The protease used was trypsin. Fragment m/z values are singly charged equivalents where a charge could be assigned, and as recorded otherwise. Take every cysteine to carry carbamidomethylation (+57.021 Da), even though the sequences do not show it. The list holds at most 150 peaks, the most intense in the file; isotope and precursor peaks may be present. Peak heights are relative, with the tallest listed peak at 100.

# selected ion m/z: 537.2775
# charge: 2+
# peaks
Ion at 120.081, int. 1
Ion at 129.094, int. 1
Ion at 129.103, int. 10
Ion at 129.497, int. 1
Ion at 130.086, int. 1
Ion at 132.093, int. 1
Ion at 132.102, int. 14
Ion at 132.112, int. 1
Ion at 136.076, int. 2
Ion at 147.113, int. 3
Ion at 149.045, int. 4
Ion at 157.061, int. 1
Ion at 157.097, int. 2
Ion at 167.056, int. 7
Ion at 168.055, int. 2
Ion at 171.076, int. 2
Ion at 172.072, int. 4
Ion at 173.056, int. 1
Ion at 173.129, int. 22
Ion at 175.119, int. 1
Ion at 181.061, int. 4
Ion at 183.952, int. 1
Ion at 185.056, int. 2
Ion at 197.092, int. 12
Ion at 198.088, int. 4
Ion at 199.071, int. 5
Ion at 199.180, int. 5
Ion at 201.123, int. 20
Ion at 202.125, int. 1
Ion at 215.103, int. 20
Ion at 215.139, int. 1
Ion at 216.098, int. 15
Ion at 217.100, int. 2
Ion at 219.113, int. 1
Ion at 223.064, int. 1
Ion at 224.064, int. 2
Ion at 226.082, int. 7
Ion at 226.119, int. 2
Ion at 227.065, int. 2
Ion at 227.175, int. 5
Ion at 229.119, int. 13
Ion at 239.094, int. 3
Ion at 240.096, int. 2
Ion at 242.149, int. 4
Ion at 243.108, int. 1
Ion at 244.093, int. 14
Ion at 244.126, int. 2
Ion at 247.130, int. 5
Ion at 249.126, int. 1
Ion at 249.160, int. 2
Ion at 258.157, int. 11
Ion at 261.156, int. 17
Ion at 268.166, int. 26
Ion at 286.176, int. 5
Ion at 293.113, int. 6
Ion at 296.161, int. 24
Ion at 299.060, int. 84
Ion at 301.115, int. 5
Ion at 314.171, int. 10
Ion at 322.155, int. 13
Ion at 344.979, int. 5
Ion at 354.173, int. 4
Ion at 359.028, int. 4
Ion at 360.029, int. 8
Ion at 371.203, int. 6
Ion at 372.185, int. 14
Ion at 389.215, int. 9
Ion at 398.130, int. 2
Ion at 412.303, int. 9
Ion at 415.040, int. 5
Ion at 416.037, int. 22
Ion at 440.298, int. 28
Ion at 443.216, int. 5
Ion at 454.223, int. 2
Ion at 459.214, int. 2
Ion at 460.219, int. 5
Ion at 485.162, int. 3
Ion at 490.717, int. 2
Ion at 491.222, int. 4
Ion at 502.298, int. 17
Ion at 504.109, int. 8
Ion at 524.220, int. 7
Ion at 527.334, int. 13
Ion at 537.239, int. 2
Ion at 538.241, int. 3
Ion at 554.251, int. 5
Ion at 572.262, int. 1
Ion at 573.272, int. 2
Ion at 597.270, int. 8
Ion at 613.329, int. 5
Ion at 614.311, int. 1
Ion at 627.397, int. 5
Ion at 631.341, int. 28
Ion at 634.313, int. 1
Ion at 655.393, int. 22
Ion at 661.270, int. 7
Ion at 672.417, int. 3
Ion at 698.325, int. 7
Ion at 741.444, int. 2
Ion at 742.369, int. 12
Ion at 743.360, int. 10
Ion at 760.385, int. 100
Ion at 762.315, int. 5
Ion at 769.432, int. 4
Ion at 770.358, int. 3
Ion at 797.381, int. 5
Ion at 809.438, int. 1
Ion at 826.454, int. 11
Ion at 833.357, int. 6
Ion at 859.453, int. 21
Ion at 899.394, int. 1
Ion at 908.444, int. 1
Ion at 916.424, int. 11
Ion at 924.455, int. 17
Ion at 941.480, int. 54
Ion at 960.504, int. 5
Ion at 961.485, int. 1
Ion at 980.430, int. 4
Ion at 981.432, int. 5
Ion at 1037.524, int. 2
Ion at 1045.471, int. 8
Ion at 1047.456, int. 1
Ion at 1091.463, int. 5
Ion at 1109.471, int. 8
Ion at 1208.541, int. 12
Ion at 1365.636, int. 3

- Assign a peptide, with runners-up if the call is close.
  (+42.01)-ATVEELQNK
Reliability: very strong

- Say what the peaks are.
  {"129.10": "y1-H2O", "130.09": "y1-NH3", "147.11": "y1", "197.09": "b2-H2O", "215.10": "b2", "261.16": "y2", "286.18": "a3", "296.16": "b3-H2O", "314.17": "b3", "371.20": "y3-H2O", "372.19": "y3-NH3", "389.22": "y3", "443.22": "b4", "502.30": "y4", "554.25": "b5-H2O", "572.26": "b5", "613.33": "y5-H2O", "614.31": "y5-NH3", "631.34": "y5", "742.37": "y6-H2O", "743.36": "y6-NH3", "760.39": "y6", "859.45": "y7", "960.50": "y8"}

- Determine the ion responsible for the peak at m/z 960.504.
  m/z 960.504 is labelled y8, which refers to the last 8 residues (TVEELQNK), charge 1+.

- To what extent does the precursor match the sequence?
  Calculation gives m/z 537.2773, hence an error of +0.4 ppm.